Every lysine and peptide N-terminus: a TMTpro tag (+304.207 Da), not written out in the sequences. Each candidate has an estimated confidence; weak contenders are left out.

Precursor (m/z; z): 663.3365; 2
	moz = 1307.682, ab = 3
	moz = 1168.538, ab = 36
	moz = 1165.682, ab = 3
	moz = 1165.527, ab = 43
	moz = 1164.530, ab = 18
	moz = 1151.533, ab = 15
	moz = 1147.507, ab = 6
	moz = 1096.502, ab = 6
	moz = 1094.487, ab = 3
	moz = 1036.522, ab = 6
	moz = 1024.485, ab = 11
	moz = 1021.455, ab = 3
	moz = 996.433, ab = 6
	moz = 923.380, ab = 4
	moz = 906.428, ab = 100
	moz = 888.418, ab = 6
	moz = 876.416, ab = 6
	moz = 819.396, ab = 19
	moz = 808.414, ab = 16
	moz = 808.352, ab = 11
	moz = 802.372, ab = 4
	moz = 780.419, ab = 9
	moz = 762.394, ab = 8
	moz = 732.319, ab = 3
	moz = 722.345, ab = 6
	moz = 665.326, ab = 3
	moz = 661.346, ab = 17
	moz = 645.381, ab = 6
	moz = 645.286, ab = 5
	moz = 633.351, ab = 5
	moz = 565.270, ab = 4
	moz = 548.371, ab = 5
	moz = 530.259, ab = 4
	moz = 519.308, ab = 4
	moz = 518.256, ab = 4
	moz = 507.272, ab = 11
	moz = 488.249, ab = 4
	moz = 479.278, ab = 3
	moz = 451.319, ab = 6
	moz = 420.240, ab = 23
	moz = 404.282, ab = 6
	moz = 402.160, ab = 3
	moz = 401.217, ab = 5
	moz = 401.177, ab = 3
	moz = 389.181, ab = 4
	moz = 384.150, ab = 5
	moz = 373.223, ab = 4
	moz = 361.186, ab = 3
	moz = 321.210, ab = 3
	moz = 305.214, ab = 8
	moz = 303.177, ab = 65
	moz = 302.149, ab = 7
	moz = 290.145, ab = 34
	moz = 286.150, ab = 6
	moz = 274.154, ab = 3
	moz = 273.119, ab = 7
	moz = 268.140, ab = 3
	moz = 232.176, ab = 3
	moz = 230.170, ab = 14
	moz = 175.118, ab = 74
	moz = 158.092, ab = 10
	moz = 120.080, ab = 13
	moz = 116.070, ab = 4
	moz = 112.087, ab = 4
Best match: DSPGFVEDR, 99%
Modifications: only the fixed ones
Elemental formula: C51[13C]7H89N13[15N]2O20
Monoisotopic mass: 1324.6584 Da
Error: +0.0 ppm
Intensity explained: 55%
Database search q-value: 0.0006
Protein: Complex I assembly factor TIMMDC1, mitochondrial (Timmdc1, Q8BUY5)
Location: 31-39
Neutral mass: 1324.658 Da
Specificity: one end was not made by the enzyme
Residues whose order the peaks leave open: V6-E7
Peak identities: 906.43: y8, 175.12: y1, 290.15: y2, 420.24: b1, 819.40: y7, 661.35: b4, 808.41: b5, 120.08: F immonium, 507.27: b2, 158.09: y1-NH3, 780.42: a5, 305.21: tag ion, 302.15: internal PGF, 273.12: y2-NH3, 888.42: y8-H2O, 722.35: y6, 1036.52: b7, 633.35: a4, 401.22: internal PGFV, 645.29: internal PGFVED, 802.37: y7-NH3, 518.26: y4, 389.18: internal SPGF, 530.26: internal PGFVE, 112.09: R-NH3 immonium, 665.33: y5, 402.16: y3-NH3, 401.18: y3-H2O, 479.28: a2

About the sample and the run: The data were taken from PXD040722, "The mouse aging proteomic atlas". The specimen is from Mus musculus. The sample: strain: C57BL/6J; genotype: wild type; mixed in run: ages 6, 15, 24 and 30 months. The enzyme used for digestion was trypsin. Mass spectrometer used: Orbitrap Fusion Lumos.